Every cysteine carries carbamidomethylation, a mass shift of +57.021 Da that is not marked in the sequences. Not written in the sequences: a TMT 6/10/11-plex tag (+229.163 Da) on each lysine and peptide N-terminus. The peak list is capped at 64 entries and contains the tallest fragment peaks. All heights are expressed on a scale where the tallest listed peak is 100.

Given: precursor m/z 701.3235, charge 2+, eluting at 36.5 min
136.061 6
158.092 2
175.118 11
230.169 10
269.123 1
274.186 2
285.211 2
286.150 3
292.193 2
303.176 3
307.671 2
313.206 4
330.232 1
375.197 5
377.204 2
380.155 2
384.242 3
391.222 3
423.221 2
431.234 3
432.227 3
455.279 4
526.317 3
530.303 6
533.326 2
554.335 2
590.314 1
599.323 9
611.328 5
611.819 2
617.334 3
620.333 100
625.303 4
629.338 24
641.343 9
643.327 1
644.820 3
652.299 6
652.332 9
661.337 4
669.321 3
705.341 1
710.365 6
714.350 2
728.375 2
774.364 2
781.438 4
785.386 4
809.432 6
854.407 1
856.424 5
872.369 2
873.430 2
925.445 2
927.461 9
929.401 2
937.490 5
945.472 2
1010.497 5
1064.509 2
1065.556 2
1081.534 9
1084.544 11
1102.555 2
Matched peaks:
| m/z | ion |
|---|---|
| 158.092 | y1-NH3 |
| 175.118 | y1 |
| 230.169 | intact tag |
| 286.150 | y2-NH3 |
| 303.176 | y2 |
| 377.204 | b1 |
| 384.242 | b2-CH4SO |
| 431.234 | y3 |
| 455.279 | b3-CH4SO |
| 526.317 | b4-CH4SO |
| 530.303 | y4 |
| 590.314 | b4 |
| 599.323 | y5-H3PO4 |
| 641.343 | b5-CH4SO |
| 652.332 | prec-H3PO4^2 |
| 669.321 | prec-CH4SO^2 |
| 705.341 | b5 |
| 714.350 | y6-H3PO4 |
| 774.364 | b6-H3PO4 |
| 785.386 | y7-H3PO4 |
| 856.424 | y8-H3PO4 |
| 873.430 | b7-H3PO4 |
| 927.461 | y9-H3PO4 |
Proposed sequence: M(+15.99)AAADS(+79.97)VQQR (99%)
Mods: oxidation on M1 and phosphorylation on S6
Intensity explained: 30%
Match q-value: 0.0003
Precursor neutral mass: 1400.632 Da
Residues the ladder does not order: none

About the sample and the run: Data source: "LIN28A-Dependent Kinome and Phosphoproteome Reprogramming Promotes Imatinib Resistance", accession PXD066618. Source organism: Homo sapiens. The peptides come from proteins digested with trypsin. Fragmentation by HCD; spectra measured on Q Exactive Plus.